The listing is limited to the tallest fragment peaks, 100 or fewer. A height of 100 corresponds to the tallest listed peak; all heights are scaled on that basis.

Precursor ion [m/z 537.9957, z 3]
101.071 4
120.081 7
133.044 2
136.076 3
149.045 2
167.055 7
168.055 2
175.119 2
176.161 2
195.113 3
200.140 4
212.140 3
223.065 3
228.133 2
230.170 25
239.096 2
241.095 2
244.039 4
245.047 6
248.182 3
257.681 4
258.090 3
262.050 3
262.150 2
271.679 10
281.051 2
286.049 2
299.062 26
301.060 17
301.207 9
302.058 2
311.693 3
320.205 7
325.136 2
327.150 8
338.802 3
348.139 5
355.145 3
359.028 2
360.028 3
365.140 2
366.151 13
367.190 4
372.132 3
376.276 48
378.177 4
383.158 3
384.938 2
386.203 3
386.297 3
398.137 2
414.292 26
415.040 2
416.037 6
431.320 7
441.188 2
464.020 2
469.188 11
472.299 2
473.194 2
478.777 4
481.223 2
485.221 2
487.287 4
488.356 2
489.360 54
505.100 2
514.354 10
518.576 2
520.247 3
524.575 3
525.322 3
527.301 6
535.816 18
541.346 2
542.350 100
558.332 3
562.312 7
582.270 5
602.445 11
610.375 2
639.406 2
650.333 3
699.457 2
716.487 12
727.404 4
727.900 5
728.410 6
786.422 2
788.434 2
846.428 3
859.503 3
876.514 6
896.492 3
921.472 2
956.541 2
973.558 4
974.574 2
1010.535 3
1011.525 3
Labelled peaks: y1 +K[TMT6plex] = 376.276 | y2 +L = 489.360 | y3 +L = 602.445 | y4 +N = 716.487 | y5 +C[Carbamidomethyl] = 876.514 | y6^2+ +P = 487.287 | y7^2+ +P = 535.816 | b1 +[TMT6plex]-A = 301.207 | b2 +L = 414.292 | b3 +Q = 542.350 | b4 +P = 639.406 | b6 +PC[Carbamidomethyl] = 896.492 | b7 +N = 1010.535 | y4-NH3 = 699.457 | y6-NH3 = 956.541 | y6-NH3^2+ = 478.777 | y7-NH3^2+ = 527.301 | b3-NH3 = 525.322 | a2 = 386.297 | a3 = 514.354 | internal-PP = 195.113 | internal-NL-CO = 200.140 | internal-NL = 228.133 | internal-PC[Carbamidomethyl] = 258.090 | internal-PPC[Carbamidomethyl] = 355.145 | internal-PC[Carbamidomethyl]N = 372.132 | internal-PPC[Carbamidomethyl]N = 469.188 | internal-PC[Carbamidomethyl]NL = 485.221 | internal-PPC[Carbamidomethyl]NL = 582.270 | imm. Q = 101.071 | imm. C(cam) = 133.044 | intact tag = 230.170
Top candidate: [TMT6plex]-ALQPPC[Carbamidomethyl]NLLK[TMT6plex] [near certain, 99%]
Modified residues: a TMT 6/10/11-plex tag on the N-terminus, carbamidomethylation on C6 and a TMT 6/10/11-plex tag on K10
Calculated monoisotopic mass: 1610.9584 Da
Cleavages seen: 9 of 9
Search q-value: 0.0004
Source protein: Long-chain-fatty-acid--CoA ligase 6 (Acsl6, Q91WC3)
Protein positions: 50-59
Measured neutral mass: 1610.965 Da

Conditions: The sample derives from Mus musculus. Recorded for this sample: material: brain; tmt mix: wobbler and wild type; fraction: 5. The peptides come from proteins digested with trypsin. Tandem mass spectra were obtained on Q Exactive.